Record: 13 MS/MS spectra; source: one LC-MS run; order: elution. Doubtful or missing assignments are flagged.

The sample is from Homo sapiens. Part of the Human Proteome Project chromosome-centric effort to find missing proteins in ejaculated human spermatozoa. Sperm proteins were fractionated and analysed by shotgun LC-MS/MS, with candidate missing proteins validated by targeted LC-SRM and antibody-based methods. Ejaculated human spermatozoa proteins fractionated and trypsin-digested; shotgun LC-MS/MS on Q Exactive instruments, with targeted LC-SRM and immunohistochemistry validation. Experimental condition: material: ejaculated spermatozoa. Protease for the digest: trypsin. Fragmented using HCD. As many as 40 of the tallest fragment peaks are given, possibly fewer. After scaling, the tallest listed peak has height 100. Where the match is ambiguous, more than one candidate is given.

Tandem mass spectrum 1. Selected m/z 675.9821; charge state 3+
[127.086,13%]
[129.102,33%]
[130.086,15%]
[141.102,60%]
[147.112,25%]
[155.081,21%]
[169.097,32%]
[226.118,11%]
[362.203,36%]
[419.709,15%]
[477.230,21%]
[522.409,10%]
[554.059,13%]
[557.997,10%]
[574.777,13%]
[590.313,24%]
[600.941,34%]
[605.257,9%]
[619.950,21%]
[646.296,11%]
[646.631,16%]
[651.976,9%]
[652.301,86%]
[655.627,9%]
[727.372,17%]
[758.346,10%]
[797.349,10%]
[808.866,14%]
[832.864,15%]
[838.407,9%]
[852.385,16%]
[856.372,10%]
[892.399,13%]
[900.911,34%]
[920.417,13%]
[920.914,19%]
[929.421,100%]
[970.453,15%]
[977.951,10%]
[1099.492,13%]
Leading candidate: APGPSTC[+57.0215]QKEN[+0.9840]QHLDSQK
Conf.: favoured
Not ruled out: APGPSTC[+57.0215]QKENQ[+0.9840]HLDSQK (outside chance)
Matched peaks, assuming the first:
[127.086,13%] internal-PG-CO
[129.102,33%] y1-H2O
[130.086,15%] y1-NH3
[141.102,60%] a2
[147.112,25%] y1
[155.081,21%] internal-PG
[169.097,32%] b2
[226.118,11%] b3
[362.203,36%] y3
[419.709,15%] y7-NH3++
[477.230,21%] y4
[522.409,10%] ?
[554.059,13%] ?
[557.997,10%] ?
[574.777,13%] ?
[590.313,24%] y5
[600.941,34%] y15+++
[605.257,9%] ?
[619.950,21%] y16+++
[646.296,11%] ?
[646.631,16%] ?
[651.976,9%] ?
[652.301,86%] y17+++
[655.627,9%] ?
[727.372,17%] y6
[758.346,10%] y12++
[797.349,10%] ?
[808.866,14%] y13++
[832.864,15%] b15++
[838.407,9%] y7-NH3
[852.385,16%] y14++
[856.372,10%] ?
[892.399,13%] y15-NH3++
[900.911,34%] y15++
[920.417,13%] y16-H2O++
[920.914,19%] y16-NH3++
[929.421,100%] y16++
[970.453,15%] y8
[977.951,10%] y17++
[1099.492,13%] y9

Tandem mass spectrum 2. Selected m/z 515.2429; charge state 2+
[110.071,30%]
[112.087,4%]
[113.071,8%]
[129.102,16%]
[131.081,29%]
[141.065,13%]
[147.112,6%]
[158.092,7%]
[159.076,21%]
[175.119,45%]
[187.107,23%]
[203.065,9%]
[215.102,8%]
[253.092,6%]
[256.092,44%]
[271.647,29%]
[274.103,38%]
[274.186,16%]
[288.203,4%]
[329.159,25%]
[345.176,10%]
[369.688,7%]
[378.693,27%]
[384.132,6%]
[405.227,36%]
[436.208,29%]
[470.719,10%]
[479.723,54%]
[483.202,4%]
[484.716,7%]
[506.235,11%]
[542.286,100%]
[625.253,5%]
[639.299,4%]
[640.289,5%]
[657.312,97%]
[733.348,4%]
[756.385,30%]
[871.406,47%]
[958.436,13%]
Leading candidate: ASDVDHMVR
Conf.: secure
Not ruled out: none in contention
Matched peaks:
[110.071,30%] immonium H
[112.087,4%] immonium R-NH3
[113.071,8%] ?
[129.102,16%] ?
[131.081,29%] a2
[141.065,13%] b2-H2O
[147.112,6%] ?
[158.092,7%] y1-NH3
[159.076,21%] b2
[175.119,45%] y1
[187.107,23%] internal-DV-CO
[203.065,9%] internal-SD
[215.102,8%] internal-DV
[253.092,6%] internal-DH
[256.092,44%] b3-H2O
[271.647,29%] y4++
[274.103,38%] b3
[274.186,16%] y2
[288.203,4%] ?
[329.159,25%] y5++
[345.176,10%] ?
[369.688,7%] y6-H2O++
[378.693,27%] y6++
[384.132,6%] internal-DHM
[405.227,36%] y3
[436.208,29%] y7++
[470.719,10%] y8-H2O++
[479.723,54%] y8++
[483.202,4%] internal-VDHM
[484.716,7%] ?
[506.235,11%] precursor-H2O++
[542.286,100%] y4
[625.253,5%] b6
[639.299,4%] y5-H2O
[640.289,5%] y5-NH3
[657.312,97%] y5
[733.348,4%] ?
[756.385,30%] y6
[871.406,47%] y7
[958.436,13%] y8

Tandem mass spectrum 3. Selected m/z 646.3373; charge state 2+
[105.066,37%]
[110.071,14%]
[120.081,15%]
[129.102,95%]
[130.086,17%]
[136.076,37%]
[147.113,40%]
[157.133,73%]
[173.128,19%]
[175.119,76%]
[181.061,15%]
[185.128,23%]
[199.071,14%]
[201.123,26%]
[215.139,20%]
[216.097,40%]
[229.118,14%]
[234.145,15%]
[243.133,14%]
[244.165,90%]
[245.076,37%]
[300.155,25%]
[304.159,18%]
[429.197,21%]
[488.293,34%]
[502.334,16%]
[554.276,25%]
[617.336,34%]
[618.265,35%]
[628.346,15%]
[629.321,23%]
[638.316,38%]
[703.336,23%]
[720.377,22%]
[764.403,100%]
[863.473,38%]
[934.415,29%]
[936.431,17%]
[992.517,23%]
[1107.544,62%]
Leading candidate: AIDEVFEGQKR
Conf.: secure
Not ruled out: none in contention
Matched peaks:
[105.066,37%] ?
[110.071,14%] ?
[120.081,15%] immonium F
[129.102,95%] ?
[130.086,17%] ?
[136.076,37%] ?
[147.113,40%] ?
[157.133,73%] a2
[173.128,19%] ?
[175.119,76%] y1
[181.061,15%] ?
[185.128,23%] b2
[199.071,14%] ?
[201.123,26%] internal-ID-CO
[215.139,20%] ?
[216.097,40%] ?
[229.118,14%] internal-ID
[234.145,15%] ?
[243.133,14%] ?
[244.165,90%] ?
[245.076,37%] internal-DE
[300.155,25%] b3
[304.159,18%] ?
[429.197,21%] b4
[488.293,34%] y4
[502.334,16%] ?
[554.276,25%] y9++
[617.336,34%] y5
[618.265,35%] ?
[628.346,15%] ?
[629.321,23%] ?
[638.316,38%] ?
[703.336,23%] ?
[720.377,22%] ?
[764.403,100%] y6
[863.473,38%] y7
[934.415,29%] ?
[936.431,17%] ?
[992.517,23%] y8
[1107.544,62%] y9

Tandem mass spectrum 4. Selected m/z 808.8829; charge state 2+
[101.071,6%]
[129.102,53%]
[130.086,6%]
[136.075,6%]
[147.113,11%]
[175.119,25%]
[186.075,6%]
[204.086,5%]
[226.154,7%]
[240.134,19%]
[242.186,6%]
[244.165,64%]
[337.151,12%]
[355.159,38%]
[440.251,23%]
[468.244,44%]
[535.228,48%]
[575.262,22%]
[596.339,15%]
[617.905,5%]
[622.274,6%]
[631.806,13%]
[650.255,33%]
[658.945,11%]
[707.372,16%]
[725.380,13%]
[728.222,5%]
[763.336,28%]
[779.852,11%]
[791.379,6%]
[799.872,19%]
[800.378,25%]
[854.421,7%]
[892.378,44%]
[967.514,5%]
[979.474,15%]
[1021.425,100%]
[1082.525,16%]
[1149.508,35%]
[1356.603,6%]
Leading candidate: [-17.0265]-QKDLKEELDAC[+57.0215]ER
Conf.: secure
Not ruled out: none in contention
Matched peaks:
[101.071,6%] immonium Q
[129.102,53%] ?
[130.086,6%] ?
[136.075,6%] ?
[147.113,11%] ?
[175.119,25%] y1
[186.075,6%] ?
[204.086,5%] ?
[226.154,7%] ?
[240.134,19%] b2
[242.186,6%] internal-LK
[244.165,64%] ?
[337.151,12%] b3-H2O
[355.159,38%] b3
[440.251,23%] a4
[468.244,44%] b4
[535.228,48%] y4
[575.262,22%] y9++
[596.339,15%] b5
[617.905,5%] ?
[622.274,6%] ?
[631.806,13%] y10++
[650.255,33%] y5
[658.945,11%] ?
[707.372,16%] b6-H2O
[725.380,13%] b6
[728.222,5%] ?
[763.336,28%] y6
[779.852,11%] ?
[791.379,6%] ?
[799.872,19%] precursor-H2O++
[800.378,25%] precursor-NH3++
[854.421,7%] b7
[892.378,44%] y7
[967.514,5%] b8
[979.474,15%] ?
[1021.425,100%] y8
[1082.525,16%] b9
[1149.508,35%] y9
[1356.603,6%] ?

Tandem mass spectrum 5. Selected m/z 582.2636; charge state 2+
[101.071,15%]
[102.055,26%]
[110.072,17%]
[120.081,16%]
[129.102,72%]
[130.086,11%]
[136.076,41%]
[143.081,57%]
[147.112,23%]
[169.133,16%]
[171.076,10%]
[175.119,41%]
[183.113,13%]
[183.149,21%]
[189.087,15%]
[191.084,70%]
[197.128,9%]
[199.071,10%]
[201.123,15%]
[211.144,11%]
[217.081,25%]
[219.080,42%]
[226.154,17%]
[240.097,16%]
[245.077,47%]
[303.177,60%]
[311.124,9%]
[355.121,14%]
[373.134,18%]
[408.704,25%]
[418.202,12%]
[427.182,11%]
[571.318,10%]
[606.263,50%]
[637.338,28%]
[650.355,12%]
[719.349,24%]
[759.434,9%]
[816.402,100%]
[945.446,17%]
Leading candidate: SMEPLGMDQR
Conf.: secure
Not ruled out: none in contention
Matched peaks:
[101.071,15%] immonium Q
[102.055,26%] immonium E
[110.072,17%] ?
[120.081,16%] ?
[129.102,72%] ?
[130.086,11%] ?
[136.076,41%] ?
[143.081,57%] ?
[147.112,23%] ?
[169.133,16%] ?
[171.076,10%] ?
[175.119,41%] y1
[183.113,13%] ?
[183.149,21%] internal-PL-CO
[189.087,15%] ?
[191.084,70%] a2
[197.128,9%] ?
[199.071,10%] ?
[201.123,15%] ?
[211.144,11%] internal-PL
[217.081,25%] ?
[219.080,42%] b2
[226.154,17%] ?
[240.097,16%] ?
[245.077,47%] ?
[303.177,60%] y2
[311.124,9%] ?
[355.121,14%] ?
[373.134,18%] ?
[408.704,25%] y7++
[418.202,12%] y3
[427.182,11%] ?
[571.318,10%] ?
[606.263,50%] y5
[637.338,28%] ?
[650.355,12%] ?
[719.349,24%] y6
[759.434,9%] ?
[816.402,100%] y7
[945.446,17%] y8

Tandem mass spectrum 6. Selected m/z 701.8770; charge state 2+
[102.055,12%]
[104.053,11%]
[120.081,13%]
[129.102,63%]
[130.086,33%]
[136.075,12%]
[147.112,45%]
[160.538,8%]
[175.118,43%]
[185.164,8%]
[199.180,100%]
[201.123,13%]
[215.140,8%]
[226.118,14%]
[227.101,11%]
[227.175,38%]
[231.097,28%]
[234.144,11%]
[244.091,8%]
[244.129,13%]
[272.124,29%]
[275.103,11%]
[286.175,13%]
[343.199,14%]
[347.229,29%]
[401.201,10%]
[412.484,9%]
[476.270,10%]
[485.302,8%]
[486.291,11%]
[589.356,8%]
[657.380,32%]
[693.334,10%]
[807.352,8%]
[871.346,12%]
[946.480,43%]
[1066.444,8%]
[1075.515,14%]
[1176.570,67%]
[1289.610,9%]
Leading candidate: LLTENQN[+0.9840]LETVK
Conf.: uncertain
Not ruled out: LLTEN[+0.9840]QNLETVK (outside chance); LLTENQ[+0.9840]NLETVK (outside chance)
Matched peaks, assuming the first:
[102.055,12%] immonium E
[104.053,11%] ?
[120.081,13%] ?
[129.102,63%] y1-H2O
[130.086,33%] y1-NH3
[136.075,12%] ?
[147.112,45%] y1
[160.538,8%] ?
[175.118,43%] ?
[185.164,8%] ?
[199.180,100%] a2
[201.123,13%] internal-TV
[215.140,8%] internal-LT
[226.118,14%] ?
[227.101,11%] ?
[227.175,38%] b2
[231.097,28%] internal-TE
[234.144,11%] ?
[244.091,8%] internal-EN
[244.129,13%] ?
[272.124,29%] ?
[275.103,11%] ?
[286.175,13%] ?
[343.199,14%] ?
[347.229,29%] y3
[401.201,10%] ?
[412.484,9%] ?
[476.270,10%] y4
[485.302,8%] ?
[486.291,11%] ?
[589.356,8%] y5
[657.380,32%] ?
[693.334,10%] ?
[807.352,8%] ?
[871.346,12%] ?
[946.480,43%] y8
[1066.444,8%] ?
[1075.515,14%] y9
[1176.570,67%] y10
[1289.610,9%] ?

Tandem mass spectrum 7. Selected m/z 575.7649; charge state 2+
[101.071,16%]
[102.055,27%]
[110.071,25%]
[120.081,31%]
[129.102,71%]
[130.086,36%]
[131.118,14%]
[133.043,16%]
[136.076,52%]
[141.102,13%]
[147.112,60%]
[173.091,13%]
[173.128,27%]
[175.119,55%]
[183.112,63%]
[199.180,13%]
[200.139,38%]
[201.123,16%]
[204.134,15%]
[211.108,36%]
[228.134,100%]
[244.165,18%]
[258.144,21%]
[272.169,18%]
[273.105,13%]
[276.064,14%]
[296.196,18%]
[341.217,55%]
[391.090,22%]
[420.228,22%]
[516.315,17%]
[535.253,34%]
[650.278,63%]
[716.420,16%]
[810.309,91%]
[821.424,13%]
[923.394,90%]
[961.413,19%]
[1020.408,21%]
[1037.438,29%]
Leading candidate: LNLC[+57.0215]N[+0.9840]DC[+57.0215]LK
Conf.: secure
Not ruled out: none in contention
Matched peaks:
[101.071,16%] ?
[102.055,27%] ?
[110.071,25%] ?
[120.081,31%] ?
[129.102,71%] y1-H2O
[130.086,36%] y1-NH3
[131.118,14%] ?
[133.043,16%] immonium C(cam)
[136.076,52%] ?
[141.102,13%] ?
[147.112,60%] y1
[173.091,13%] ?
[173.128,27%] ?
[175.119,55%] ?
[183.112,63%] ?
[199.180,13%] ?
[200.139,38%] a2
[201.123,16%] ?
[204.134,15%] ?
[211.108,36%] b2-NH3
[228.134,100%] b2
[244.165,18%] ?
[258.144,21%] ?
[272.169,18%] ?
[273.105,13%] ?
[276.064,14%] internal-C[+57.0215]N[+0.9840]
[296.196,18%] ?
[341.217,55%] b3
[391.090,22%] internal-C[+57.0215]N[+0.9840]D
[420.228,22%] y3
[516.315,17%] ?
[535.253,34%] y4
[650.278,63%] y5
[716.420,16%] ?
[810.309,91%] y6
[821.424,13%] ?
[923.394,90%] y7
[961.413,19%] ?
[1020.408,21%] y8-NH3
[1037.438,29%] y8

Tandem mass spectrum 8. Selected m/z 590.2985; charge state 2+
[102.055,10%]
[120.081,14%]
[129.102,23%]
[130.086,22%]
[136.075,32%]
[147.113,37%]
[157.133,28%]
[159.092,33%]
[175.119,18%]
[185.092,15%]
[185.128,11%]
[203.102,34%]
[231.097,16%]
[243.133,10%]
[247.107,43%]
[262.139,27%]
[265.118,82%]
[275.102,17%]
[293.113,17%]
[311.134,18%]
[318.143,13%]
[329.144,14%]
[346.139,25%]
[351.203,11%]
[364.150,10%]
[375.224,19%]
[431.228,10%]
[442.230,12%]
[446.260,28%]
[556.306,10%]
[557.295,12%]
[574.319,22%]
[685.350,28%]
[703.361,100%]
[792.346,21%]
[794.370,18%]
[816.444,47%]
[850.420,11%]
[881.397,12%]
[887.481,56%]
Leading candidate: EYAIEQALDK
Conf.: secure
Not ruled out: none in contention
Matched peaks:
[102.055,10%] a1
[120.081,14%] ?
[129.102,23%] y1-H2O
[130.086,22%] y1-NH3
[136.075,32%] immonium Y
[147.113,37%] y1
[157.133,28%] internal-AI-CO
[159.092,33%] ?
[175.119,18%] ?
[185.092,15%] ?
[185.128,11%] internal-AI
[203.102,34%] ?
[231.097,16%] ?
[243.133,10%] internal-IE
[247.107,43%] ?
[262.139,27%] y2
[265.118,82%] a2
[275.102,17%] b2-H2O
[293.113,17%] b2
[311.134,18%] internal-EQA-H2O
[318.143,13%] ?
[329.144,14%] internal-EQA
[346.139,25%] b3-H2O
[351.203,11%] ?
[364.150,10%] b3
[375.224,19%] y3
[431.228,10%] ?
[442.230,12%] internal-AIEQ
[446.260,28%] y4
[556.306,10%] y5-H2O
[557.295,12%] y5-NH3
[574.319,22%] y5
[685.350,28%] y6-H2O
[703.361,100%] y6
[792.346,21%] ?
[794.370,18%] ?
[816.444,47%] y7
[850.420,11%] ?
[881.397,12%] ?
[887.481,56%] y8

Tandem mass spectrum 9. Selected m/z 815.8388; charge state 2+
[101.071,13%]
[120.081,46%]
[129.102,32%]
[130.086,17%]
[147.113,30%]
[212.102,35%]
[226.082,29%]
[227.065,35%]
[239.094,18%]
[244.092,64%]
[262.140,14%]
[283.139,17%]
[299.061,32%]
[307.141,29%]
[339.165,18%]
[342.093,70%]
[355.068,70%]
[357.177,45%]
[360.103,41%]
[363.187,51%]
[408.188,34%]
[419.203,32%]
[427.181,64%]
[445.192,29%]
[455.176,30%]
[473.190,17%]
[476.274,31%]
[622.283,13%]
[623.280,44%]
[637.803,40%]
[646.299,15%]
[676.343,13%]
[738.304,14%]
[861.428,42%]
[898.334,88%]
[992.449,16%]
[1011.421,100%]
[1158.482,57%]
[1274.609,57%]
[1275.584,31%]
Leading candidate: EN[+0.9840]DLFLC[+57.0215]DTNTC[+57.0215]K
Conf.: secure
Not ruled out: none in contention
Matched peaks:
[101.071,13%] ?
[120.081,46%] immonium F
[129.102,32%] y1-H2O
[130.086,17%] y1-NH3
[147.113,30%] y1
[212.102,35%] ?
[226.082,29%] ?
[227.065,35%] b2-H2O
[239.094,18%] ?
[244.092,64%] ?
[262.140,14%] ?
[283.139,17%] ?
[299.061,32%] ?
[307.141,29%] y2
[339.165,18%] ?
[342.093,70%] b3-H2O
[355.068,70%] ?
[357.177,45%] ?
[360.103,41%] b3
[363.187,51%] ?
[408.188,34%] y3
[419.203,32%] ?
[427.181,64%] ?
[445.192,29%] a4
[455.176,30%] b4-H2O
[473.190,17%] b4
[476.274,31%] ?
[622.283,13%] ?
[623.280,44%] y5
[637.803,40%] ?
[646.299,15%] ?
[676.343,13%] ?
[738.304,14%] y6
[861.428,42%] ?
[898.334,88%] y7
[992.449,16%] ?
[1011.421,100%] y8
[1158.482,57%] y9
[1274.609,57%] ?
[1275.584,31%] ?

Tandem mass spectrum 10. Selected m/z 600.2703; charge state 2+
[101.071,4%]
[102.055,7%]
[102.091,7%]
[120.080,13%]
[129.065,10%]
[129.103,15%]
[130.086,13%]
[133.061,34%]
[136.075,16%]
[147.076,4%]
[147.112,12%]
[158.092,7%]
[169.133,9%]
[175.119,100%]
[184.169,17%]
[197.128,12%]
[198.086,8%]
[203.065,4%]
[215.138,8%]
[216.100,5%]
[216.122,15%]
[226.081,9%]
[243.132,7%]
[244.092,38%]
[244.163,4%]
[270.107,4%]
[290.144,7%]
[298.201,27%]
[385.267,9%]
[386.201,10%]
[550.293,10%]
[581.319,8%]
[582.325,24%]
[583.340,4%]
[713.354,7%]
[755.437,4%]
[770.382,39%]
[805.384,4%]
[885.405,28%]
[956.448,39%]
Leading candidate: N[+0.9840]QADGYLFDR
Conf.: uncertain
Not ruled out: NQ[+0.9840]ADGYLFDR (uncertain)
Matched peaks, assuming the first:
[101.071,4%] immonium Q
[102.055,7%] ?
[102.091,7%] ?
[120.080,13%] immonium F
[129.065,10%] ?
[129.103,15%] ?
[130.086,13%] ?
[133.061,34%] ?
[136.075,16%] immonium Y
[147.076,4%] ?
[147.112,12%] ?
[158.092,7%] y1-NH3
[169.133,9%] ?
[175.119,100%] y1
[184.169,17%] ?
[197.128,12%] ?
[198.086,8%] ?
[203.065,4%] ?
[215.138,8%] ?
[216.100,5%] a2
[216.122,15%] ?
[226.081,9%] b2-H2O
[243.132,7%] ?
[244.092,38%] b2
[244.163,4%] ?
[270.107,4%] ?
[290.144,7%] y2
[298.201,27%] ?
[385.267,9%] ?
[386.201,10%] ?
[550.293,10%] y4
[581.319,8%] ?
[582.325,24%] ?
[583.340,4%] ?
[713.354,7%] y5
[755.437,4%] ?
[770.382,39%] y6
[805.384,4%] ?
[885.405,28%] y7
[956.448,39%] y8

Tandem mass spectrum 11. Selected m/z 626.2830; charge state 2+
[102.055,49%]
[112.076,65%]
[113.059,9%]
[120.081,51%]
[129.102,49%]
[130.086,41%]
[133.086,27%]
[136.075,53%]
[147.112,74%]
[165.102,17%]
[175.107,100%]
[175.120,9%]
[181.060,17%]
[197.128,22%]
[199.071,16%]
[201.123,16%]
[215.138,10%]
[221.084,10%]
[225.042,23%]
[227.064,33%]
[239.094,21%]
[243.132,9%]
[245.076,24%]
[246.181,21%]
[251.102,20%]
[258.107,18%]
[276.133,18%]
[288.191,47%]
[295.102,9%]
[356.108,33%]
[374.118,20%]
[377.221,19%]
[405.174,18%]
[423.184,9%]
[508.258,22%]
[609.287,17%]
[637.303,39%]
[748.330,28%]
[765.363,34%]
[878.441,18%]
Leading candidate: EDELQEMMVK
Conf.: secure
Not ruled out: none in contention
Matched peaks:
[102.055,49%] a1
[112.076,65%] ?
[113.059,9%] ?
[120.081,51%] ?
[129.102,49%] y1-H2O
[130.086,41%] y1-NH3
[133.086,27%] ?
[136.075,53%] ?
[147.112,74%] y1
[165.102,17%] ?
[175.107,100%] ?
[175.120,9%] ?
[181.060,17%] ?
[197.128,22%] ?
[199.071,16%] ?
[201.123,16%] ?
[215.138,10%] internal-EL-CO
[221.084,10%] ?
[225.042,23%] ?
[227.064,33%] b2-H2O
[239.094,21%] ?
[243.132,9%] internal-EL
[245.076,24%] b2
[246.181,21%] y2
[251.102,20%] ?
[258.107,18%] internal-QE
[276.133,18%] ?
[288.191,47%] ?
[295.102,9%] ?
[356.108,33%] b3-H2O
[374.118,20%] b3
[377.221,19%] y3
[405.174,18%] ?
[423.184,9%] ?
[508.258,22%] y4
[609.287,17%] ?
[637.303,39%] y5
[748.330,28%] y6-NH3
[765.363,34%] y6
[878.441,18%] y7

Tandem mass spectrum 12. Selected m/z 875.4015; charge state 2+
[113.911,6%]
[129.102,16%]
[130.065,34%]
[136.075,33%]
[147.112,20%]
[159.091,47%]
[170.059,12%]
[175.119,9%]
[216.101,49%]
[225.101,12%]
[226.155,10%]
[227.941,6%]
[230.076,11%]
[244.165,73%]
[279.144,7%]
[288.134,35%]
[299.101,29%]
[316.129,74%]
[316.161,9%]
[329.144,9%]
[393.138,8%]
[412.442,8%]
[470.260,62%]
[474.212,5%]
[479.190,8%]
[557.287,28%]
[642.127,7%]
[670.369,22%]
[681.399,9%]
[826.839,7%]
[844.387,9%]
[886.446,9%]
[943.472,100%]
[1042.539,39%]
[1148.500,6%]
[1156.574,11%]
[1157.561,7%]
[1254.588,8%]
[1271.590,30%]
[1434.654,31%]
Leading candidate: WEYNN[+0.9840]VGTDLSPEPK
Conf.: favoured
Not ruled out: WEYN[+0.9840]NVGTDLSPEPK (outside chance)
Matched peaks, assuming the first:
[113.911,6%] ?
[129.102,16%] y1-H2O
[130.065,34%] ?
[136.075,33%] immonium Y
[147.112,20%] y1
[159.091,47%] immonium W
[170.059,12%] ?
[175.119,9%] ?
[216.101,49%] ?
[225.101,12%] ?
[226.155,10%] y2-H2O
[227.941,6%] ?
[230.076,11%] internal-NN[+0.9840]
[244.165,73%] y2
[279.144,7%] ?
[288.134,35%] a2
[299.101,29%] ?
[316.129,74%] b2
[316.161,9%] ?
[329.144,9%] internal-NN[+0.9840]V
[393.138,8%] internal-YNN[+0.9840]
[412.442,8%] ?
[470.260,62%] y4
[474.212,5%] ?
[479.190,8%] b3
[557.287,28%] y5
[642.127,7%] ?
[670.369,22%] y6
[681.399,9%] ?
[826.839,7%] ?
[844.387,9%] ?
[886.446,9%] y8
[943.472,100%] y9
[1042.539,39%] y10
[1148.500,6%] ?
[1156.574,11%] ?
[1157.561,7%] y11
[1254.588,8%] y12-NH3
[1271.590,30%] y12
[1434.654,31%] y13

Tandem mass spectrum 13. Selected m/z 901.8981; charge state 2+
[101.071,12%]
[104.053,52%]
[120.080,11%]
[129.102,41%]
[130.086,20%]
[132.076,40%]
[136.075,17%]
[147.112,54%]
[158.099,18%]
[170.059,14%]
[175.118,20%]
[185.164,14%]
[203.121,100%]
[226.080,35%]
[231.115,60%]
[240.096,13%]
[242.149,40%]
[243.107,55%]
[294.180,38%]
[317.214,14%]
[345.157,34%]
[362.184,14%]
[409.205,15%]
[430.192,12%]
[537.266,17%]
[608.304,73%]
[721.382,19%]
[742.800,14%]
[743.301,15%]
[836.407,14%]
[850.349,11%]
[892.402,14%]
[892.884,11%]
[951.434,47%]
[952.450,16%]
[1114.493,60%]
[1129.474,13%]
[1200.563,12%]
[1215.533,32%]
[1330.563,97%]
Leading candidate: MVNQN[+0.9840]TYDDIAQDFK
Conf.: secure
Not ruled out: none in contention
Matched peaks:
[101.071,12%] immonium Q
[104.053,52%] immonium M
[120.080,11%] immonium F
[129.102,41%] y1-H2O
[130.086,20%] y1-NH3
[132.076,40%] ?
[136.075,17%] immonium Y
[147.112,54%] y1
[158.099,18%] ?
[170.059,14%] ?
[175.118,20%] ?
[185.164,14%] ?
[203.121,100%] a2
[226.080,35%] ?
[231.115,60%] b2
[240.096,13%] ?
[242.149,40%] ?
[243.107,55%] internal-NQ
[294.180,38%] y2
[317.214,14%] ?
[345.157,34%] b3
[362.184,14%] ?
[409.205,15%] y3
[430.192,12%] ?
[537.266,17%] y4
[608.304,73%] y5
[721.382,19%] y6
[742.800,14%] ?
[743.301,15%] ?
[836.407,14%] y7
[850.349,11%] ?
[892.402,14%] ?
[892.884,11%] precursor-H2O++
[951.434,47%] y8
[952.450,16%] ?
[1114.493,60%] y9
[1129.474,13%] ?
[1200.563,12%] ?
[1215.533,32%] y10
[1330.563,97%] y11